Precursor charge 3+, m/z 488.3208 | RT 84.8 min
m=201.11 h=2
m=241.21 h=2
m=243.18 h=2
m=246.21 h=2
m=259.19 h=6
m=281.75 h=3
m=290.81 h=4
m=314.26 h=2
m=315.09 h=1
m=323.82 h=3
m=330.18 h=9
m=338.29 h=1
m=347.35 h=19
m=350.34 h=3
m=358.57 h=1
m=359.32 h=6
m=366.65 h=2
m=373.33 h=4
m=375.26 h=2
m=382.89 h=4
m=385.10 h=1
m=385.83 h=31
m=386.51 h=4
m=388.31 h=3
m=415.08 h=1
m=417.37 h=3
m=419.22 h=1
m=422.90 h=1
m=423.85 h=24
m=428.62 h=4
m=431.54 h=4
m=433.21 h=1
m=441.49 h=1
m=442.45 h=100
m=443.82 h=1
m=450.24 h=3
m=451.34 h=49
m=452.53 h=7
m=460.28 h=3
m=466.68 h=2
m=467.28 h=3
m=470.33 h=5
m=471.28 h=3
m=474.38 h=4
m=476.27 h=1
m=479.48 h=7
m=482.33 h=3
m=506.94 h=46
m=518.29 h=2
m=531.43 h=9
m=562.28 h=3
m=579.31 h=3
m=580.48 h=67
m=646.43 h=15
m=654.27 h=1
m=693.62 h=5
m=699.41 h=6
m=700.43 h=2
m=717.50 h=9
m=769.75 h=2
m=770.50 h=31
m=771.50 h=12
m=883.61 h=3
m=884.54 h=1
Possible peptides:
1) [TMTpro]-LIPAAIEK[TMTpro] 0.98
Mods: a TMTpro tag on the N-terminus and a TMTpro tag on K8; Elemental formula: C56[13C]14H121N11[15N]4O17; Error: -0.7 ppm; Explained intensity: 69%; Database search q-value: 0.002; Protein: Liver carboxylesterase 1 (Ces1, Q8VCC2); Taxon: Mus musculus; Neutral mass: 1461.941 Da; Residues whose order the peaks leave open: L1-I2, P3-A4
Fragment ions: y3++ 347.35 | b4++ 350.34 | y4++ 382.89 | b5++ 385.83 | b6++ 442.45 | y1 451.34 | y1 iso1 452.53 | b7++ 506.94 | b2 531.43 | y2 580.48 | y3 693.62 | b4 699.41 | b4 iso1 700.43 | b5 770.50 | b5 iso1 771.50 | b6 883.61 | b6 iso1 884.54

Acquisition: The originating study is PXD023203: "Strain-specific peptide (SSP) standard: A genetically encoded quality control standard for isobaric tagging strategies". The sample derives from Mus musculus. The peptides result from digestion with trypsin. Acquired on Orbitrap Eclipse with CID. MS2 resolution: low (0.5 m/z tolerance).